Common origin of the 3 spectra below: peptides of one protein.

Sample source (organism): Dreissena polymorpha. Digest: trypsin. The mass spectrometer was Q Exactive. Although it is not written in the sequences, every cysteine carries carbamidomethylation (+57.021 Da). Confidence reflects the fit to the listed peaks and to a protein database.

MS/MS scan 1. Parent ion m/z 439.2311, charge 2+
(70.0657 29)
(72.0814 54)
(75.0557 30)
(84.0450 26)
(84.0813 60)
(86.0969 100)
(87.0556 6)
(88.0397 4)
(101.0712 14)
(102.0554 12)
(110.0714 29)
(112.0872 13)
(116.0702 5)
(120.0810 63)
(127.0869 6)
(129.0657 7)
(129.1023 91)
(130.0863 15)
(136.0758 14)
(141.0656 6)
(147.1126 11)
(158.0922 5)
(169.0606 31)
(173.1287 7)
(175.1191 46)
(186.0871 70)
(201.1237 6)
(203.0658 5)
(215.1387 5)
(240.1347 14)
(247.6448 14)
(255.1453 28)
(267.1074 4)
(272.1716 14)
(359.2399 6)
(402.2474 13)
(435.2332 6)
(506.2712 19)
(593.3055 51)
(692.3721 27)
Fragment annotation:
- 175.12: y_1
- 272.17: y_2
- 435.23: y_3
- 506.27: y_4
- 593.31: y_5
- 692.37: y_6
- 186.09: b_2
- 255.15: y_2-NH3
- 169.06: b_2-NH3
- 158.09: a_2
- 70.07: Imm-P
- 72.08: Imm-V
- 84.05: Imm-Q-NH3
- 101.07: Imm-Q
- 112.09: Imm-R-NH3
- 136.08: Imm-Y
Call: GQVSAYPR (prob. 0.99)

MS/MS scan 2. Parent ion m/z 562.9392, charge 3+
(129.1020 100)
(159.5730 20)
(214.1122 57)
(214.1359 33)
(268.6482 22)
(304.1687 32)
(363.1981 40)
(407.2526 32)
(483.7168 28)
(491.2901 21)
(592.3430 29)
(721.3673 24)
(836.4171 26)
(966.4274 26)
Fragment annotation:
- 363.20: y_3
- 491.29: y_4
- 592.34: y_5
- 836.42: y_7
- 407.25: b_3
- 268.65: b_4²⁺
- 304.17: b_5²⁺
- 966.43: b_8
- 483.72: b_8²⁺
Call: RLHEAEDDETKTSR (prob. 0.99)

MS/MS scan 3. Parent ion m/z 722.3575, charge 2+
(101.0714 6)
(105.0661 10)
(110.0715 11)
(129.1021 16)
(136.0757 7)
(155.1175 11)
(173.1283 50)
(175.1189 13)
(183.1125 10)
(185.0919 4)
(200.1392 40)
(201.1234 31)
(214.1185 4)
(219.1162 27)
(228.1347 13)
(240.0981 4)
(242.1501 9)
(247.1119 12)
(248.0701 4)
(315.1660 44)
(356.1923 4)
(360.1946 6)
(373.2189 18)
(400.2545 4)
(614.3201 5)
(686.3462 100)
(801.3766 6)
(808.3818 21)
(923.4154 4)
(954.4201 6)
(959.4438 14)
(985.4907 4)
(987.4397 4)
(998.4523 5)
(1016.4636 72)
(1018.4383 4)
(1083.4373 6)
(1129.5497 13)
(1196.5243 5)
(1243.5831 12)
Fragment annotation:
- 175.12: y_1
- 373.22: y_3
- 686.35: y_6
- 801.38: y_7
- 959.44: y_9
- 1016.46: y_10
- 1129.55: y_11
- 1243.58: y_12
- 201.12: b_2
- 315.17: b_3
- 356.19: y_3-NH3
- 998.45: y_10-H2O
- 183.11: b_2-H2O
- 173.13: a_2
- 185.09: internal-PS
- 200.14: internal-NI-CO
- 214.12: internal-VN
- 228.13: internal-NI
Call: TVNIGGTDPSEPTR (prob. 0.99)

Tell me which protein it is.
DNA replication licensing factor MCM4 (DPMN_179820, A0A9D4EHU2).

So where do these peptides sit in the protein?
TVNIGGTDPSEPTR (119-132), RLHEAEDDETKTSR (426-439), GQVSAYPR (724-731).

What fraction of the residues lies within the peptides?
Sequence coverage: 36/864 residues, 4%.